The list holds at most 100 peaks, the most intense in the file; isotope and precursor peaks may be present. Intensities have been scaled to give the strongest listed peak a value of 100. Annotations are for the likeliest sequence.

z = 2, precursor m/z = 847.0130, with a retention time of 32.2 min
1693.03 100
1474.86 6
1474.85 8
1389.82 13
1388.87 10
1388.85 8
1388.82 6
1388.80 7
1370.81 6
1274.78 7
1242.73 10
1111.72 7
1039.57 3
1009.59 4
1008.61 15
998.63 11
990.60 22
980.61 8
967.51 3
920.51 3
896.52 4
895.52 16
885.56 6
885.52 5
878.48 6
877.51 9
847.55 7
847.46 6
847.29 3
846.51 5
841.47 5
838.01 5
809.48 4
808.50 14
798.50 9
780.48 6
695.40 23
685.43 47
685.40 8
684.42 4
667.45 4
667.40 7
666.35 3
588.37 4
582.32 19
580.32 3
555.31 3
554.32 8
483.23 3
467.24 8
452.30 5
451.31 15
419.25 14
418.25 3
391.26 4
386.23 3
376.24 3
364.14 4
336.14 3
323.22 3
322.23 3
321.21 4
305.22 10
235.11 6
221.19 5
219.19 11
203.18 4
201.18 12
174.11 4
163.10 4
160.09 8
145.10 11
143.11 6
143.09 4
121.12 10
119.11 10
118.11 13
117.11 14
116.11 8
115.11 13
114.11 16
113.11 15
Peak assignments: 451.31: y(1), 588.37: y(2), 685.43: y(3), 798.50: y(4), 885.56: y(5), 998.63: y(6), 1111.72: y(7), 1274.78: y(8), 419.25: b(1), 582.32: b(2), 695.40: b(3), 808.50: b(4), 895.52: b(5), 1008.61: b(6), 1242.73: b(8), 980.61: y(6)-H2O, 877.51: b(5)-H2O, 878.48: b(5)-NH3, 990.60: b(6)-H2O, 391.26: a(1), 554.32: a(2), 667.40: a(3), 838.01: precursor-H2O²⁺, 1693.03: precursor, 113.11: reporter ion, 114.11: reporter ion, 115.11: reporter ion, 116.11: reporter ion, 117.11: reporter ion, 118.11: reporter ion, 119.11: reporter ion, 121.12: reporter ion, 896.52: b(5)+i
Top candidate: [iTRAQ8plex]-NYLLSLPHK[iTRAQ8plex]
Estimated confidence: very high, 99%
Mods: an iTRAQ 8-plex tag on the N-terminus and an iTRAQ 8-plex tag on K9 | Molecular formula: C65[13C]14H129N19[15N]2O19 | Theoretical neutral mass: 1692.0184 Da | Share of listed intensity explained: 65% | Bond coverage: 8 of 8 | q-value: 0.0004 | Protein: Mitogen-activated protein kinase 1 (Mapk1, P63085) | Residues: 260-268 | Organism: Mus musculus | Stretches of unproven order: none

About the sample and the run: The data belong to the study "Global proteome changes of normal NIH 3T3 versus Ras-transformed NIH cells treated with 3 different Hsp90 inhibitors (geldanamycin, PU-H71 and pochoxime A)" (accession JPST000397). The sample comes from Mus musculus. Sample conditions: material: cultured fibroblast cells; time: 24 h treatment; medium: DMEM with 10% fetal bovine serum; mixed in run: normal NIH-3T3 and Ras-transformed NIH-3T3 cells treated with vehicle (DMSO), geldanamycin, PU-H71 or pochoxime A. The peptides come from proteins digested with trypsin. Acquisition instrument: TripleTOF 5600.